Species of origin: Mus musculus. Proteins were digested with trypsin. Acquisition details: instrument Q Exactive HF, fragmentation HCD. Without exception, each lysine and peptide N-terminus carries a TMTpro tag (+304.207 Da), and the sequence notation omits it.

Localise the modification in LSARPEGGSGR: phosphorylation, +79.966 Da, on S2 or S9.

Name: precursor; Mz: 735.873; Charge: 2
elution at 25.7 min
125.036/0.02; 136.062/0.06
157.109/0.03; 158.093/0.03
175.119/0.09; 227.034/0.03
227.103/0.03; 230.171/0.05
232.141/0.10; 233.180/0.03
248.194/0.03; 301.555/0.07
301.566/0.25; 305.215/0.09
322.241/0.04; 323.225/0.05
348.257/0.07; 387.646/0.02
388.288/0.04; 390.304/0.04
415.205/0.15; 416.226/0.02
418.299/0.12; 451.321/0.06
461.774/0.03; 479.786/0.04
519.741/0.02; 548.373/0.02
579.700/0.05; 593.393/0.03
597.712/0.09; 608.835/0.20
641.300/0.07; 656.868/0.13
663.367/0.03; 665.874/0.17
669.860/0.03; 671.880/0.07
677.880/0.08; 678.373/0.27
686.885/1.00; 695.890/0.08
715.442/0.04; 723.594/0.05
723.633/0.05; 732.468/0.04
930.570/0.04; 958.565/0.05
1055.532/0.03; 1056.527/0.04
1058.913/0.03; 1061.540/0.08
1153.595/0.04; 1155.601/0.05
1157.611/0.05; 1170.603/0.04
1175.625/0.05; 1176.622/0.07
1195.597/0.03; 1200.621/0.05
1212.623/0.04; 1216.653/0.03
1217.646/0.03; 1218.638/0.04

S9, not S2, is consistent with b6^2+ at 479.786, b4 at 732.468 and b6 at 958.565. With the modification at S9, the peptide reads LSARPEGGS[Phospho]GR.

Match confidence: near certain
Peak assignments: 157.109 -> y1-H2O | 158.093 -> y1-NH3 | 175.119 -> y1 | 232.141 -> y2 | 305.215 -> cleaved tag | 390.304 -> a1 | 415.205 -> y5-H3PO4 | 418.299 -> b1 | 479.786 -> b6^2+ | 548.373 -> a3 | 641.300 -> y7-H3PO4 | 686.885 -> parent-H3PO4^2+ | 715.442 -> b4-NH3 | 732.468 -> b4 | 930.570 -> a6 | 958.565 -> b6